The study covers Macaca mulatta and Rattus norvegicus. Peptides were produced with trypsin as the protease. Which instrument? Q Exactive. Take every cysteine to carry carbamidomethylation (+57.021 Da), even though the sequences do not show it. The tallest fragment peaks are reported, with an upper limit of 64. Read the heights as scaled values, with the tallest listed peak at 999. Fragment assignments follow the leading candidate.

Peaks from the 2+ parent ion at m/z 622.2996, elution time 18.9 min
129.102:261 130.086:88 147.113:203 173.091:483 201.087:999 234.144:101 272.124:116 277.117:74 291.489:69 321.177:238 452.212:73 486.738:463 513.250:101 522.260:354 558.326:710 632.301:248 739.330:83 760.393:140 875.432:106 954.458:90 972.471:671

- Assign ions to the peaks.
  147.113 [y1 +K] | 234.144 [y2 +S] | 321.177 [y3 +S] | 632.301 [y6 +SSH] | 760.393 [y7 +K] | 972.471 [y9 +PD] | 486.738 [y9++] | 522.260 [y10++ +A] | 201.087 [b2 +AE] | 272.124 [b3 +A] | 129.102 [y1-H2O] | 130.086 [y1-NH3] | 954.458 [y9-H2O] | 513.250 [y10-H2O++] | 173.091 [a2]

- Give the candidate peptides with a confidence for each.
  - AEAPDKSSHSSK (confident, 99%)

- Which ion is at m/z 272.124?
  m/z 272.124, ion b3, the first 3 residues (AEA), charge 1+.

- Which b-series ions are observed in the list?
  b2 and b3.

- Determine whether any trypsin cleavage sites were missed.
  1: after K6.

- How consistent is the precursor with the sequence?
  Compared with the calculated m/z (622.2993), the error amounts to +0.5 ppm.